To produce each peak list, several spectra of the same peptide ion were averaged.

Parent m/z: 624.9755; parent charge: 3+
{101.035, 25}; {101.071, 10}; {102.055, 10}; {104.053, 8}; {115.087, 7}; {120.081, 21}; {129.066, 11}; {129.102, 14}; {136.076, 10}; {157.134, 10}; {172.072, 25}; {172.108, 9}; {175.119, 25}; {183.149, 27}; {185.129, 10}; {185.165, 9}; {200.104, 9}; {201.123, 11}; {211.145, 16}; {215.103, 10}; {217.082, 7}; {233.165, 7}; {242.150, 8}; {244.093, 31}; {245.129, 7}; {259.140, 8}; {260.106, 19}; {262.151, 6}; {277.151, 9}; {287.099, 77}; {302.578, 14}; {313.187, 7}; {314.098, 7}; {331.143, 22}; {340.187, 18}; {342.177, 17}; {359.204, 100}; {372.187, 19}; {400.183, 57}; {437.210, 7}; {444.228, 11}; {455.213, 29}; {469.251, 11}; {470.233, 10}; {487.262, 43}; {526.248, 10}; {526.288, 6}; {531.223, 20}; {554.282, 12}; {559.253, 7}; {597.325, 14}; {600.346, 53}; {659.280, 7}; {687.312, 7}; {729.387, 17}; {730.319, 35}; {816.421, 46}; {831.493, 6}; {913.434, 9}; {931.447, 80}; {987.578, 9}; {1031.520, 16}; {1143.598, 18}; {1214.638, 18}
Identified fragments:
175.119,y1 +R
262.151,y2 +S
359.204,y3 +P
487.262,y4 +Q
600.346,y5 +L
729.387,y6 +E
816.421,y7 +S
931.447,y8 +D
1143.598,y10 +LV
1214.638,y11 +A
101.035,b1 +[+43.0058]-G
172.072,b2 +A
287.099,b3 +D
400.183,b4 +L
531.223,b5 +M
659.280,b6 +Q
730.319,b7 +A
342.177,y3-NH3
469.251,y4-H2O
470.233,y4-NH3
913.434,y8-H2O
372.187,a4
157.134,AL-CO internal
172.108,QA-CO internal
185.129,AL internal
200.104,QA internal
215.103,VD internal
217.082,SE internal
242.150,LQ internal
245.129,LM internal
260.106,MQ internal
313.187,QAL internal
331.143,MQA internal
444.228,LMQA internal
101.071,Imm-Q
102.055,Imm-E
104.053,Imm-M
Leading candidate: [+43.0058]-GADLMQALVDSELQPSR
Conf.: 99%
Other contenders: none close
Elemental formula: C77H129N23O29S | Calculated monoisotopic mass: 1871.9047 Da | Intensity explained: 72% | Bonds covered: 15 of 16 | Protein match: Tyrosine--tRNA ligase (tyrS, P0AGJ9) | Protein positions: 356-372 | Taxon: Escherichia coli | Stretches of unproven order: L8-V9

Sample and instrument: The sample under study is from Escherichia coli. The data were collected using HCD fragmentation.